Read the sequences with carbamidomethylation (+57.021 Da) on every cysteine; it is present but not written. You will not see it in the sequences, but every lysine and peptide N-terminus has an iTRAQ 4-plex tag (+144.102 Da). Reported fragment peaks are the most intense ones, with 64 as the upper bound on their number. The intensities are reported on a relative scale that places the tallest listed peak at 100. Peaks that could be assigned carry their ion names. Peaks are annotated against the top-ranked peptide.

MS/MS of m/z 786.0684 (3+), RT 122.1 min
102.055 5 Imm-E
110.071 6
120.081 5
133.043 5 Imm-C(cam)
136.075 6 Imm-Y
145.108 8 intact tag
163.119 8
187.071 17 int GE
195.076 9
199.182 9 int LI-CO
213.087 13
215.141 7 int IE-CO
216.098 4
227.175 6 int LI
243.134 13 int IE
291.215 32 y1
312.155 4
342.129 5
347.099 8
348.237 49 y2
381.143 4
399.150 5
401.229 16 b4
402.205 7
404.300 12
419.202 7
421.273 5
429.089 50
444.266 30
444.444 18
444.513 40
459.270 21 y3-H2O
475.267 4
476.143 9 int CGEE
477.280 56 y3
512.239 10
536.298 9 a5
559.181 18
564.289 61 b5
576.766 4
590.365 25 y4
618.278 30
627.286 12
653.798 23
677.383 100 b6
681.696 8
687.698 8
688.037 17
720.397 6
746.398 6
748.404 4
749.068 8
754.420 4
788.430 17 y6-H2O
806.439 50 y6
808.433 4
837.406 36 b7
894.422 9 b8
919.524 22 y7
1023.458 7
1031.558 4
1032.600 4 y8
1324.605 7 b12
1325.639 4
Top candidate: GAGAYICGEETALIESIEGK
Probability: 0.99
Elemental formula: C96[13C]6H166N24[15N]2O35S; Calculated mass: 2355.1872 Da; Precursor error: -1.6 ppm; Matched intensity: 59%; Backbone bonds with an ion: 12 of 19; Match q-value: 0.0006; Protein match: NADH dehydrogenase [ubiquinone] flavoprotein 1, mitochondrial (NDUFV1, P49821); Protein positions: 200-219; Taxon: Homo sapiens; Precursor neutral mass: 2355.183 Da; Residues whose order the peaks leave open: G1-A4, E9-A12, E15-S16

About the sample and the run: This sample is of Homo sapiens origin. Sample conditions: strain: HCT116; material: cells; health: colorectal cancer; itraq mix: metastatic clone (116, 117) vs non-metastatic parent clone (114, 115). Protein digestion was performed with trypsin. The instrument was LTQ Orbitrap Velos.